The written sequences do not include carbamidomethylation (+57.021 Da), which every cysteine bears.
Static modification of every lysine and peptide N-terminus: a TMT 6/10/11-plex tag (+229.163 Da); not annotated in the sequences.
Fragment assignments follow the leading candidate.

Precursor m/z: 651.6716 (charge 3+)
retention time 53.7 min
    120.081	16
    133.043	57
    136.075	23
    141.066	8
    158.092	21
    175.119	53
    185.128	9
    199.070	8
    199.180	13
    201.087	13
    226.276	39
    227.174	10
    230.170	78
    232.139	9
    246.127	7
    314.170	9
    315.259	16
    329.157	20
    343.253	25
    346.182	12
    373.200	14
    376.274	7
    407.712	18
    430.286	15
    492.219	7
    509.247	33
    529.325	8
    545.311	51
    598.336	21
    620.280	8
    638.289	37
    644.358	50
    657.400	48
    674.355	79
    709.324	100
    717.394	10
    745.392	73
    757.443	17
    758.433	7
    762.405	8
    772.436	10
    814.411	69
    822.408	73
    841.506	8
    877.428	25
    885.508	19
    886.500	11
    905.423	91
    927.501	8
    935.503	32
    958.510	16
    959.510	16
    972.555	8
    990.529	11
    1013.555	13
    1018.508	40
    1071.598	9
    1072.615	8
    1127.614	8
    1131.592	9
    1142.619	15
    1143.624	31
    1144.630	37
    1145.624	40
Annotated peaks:
133.043  immonium C(cam)
136.075  immonium Y
158.092  y1-NH3
175.119  y1
185.128  internal LA
199.180  internal LL-CO
201.087  internal EA
227.174  internal LL
230.170  tag ion
232.139  y2
314.170  internal LAE
329.157  y3-NH3
346.182  y3
430.286  b2
492.219  y4-NH3
509.247  y4
545.311  b3
620.280  y5-H2O
638.289  y5
674.355  b4
709.324  y6
717.394  a5
745.392  b5
822.408  y7
877.428  a6
905.423  b6
935.503  y8
1018.508  b7
1131.592  b8
Ranking:
* TVDEACLLLAEYNGR [99%]
PTMs: only the fixed ones
Molecular formula: C81[13C]4H138N21[15N]O28S
Monoisotopic mass: 1951.9876 Da
Mass error: +2.7 ppm
Intensity explained: 61%
Bonds covered: 13 of 14
Source protein: Regulation of nuclear pre-mRNA domain-containing protein 1B (RPRD1B, Q9NQG5)
Location: 229-243
Measured neutral mass: 1951.993 Da

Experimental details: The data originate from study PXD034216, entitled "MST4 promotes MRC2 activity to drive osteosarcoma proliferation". The sample was taken from Homo sapiens. The sample: strain: SaOS-2; material: osteosarcoma cells; tmt mix: MST4 overexpression and empty vector control, three replicates each. Digestion was done with trypsin. Fragmentation by HCD; spectra measured on Orbitrap Fusion.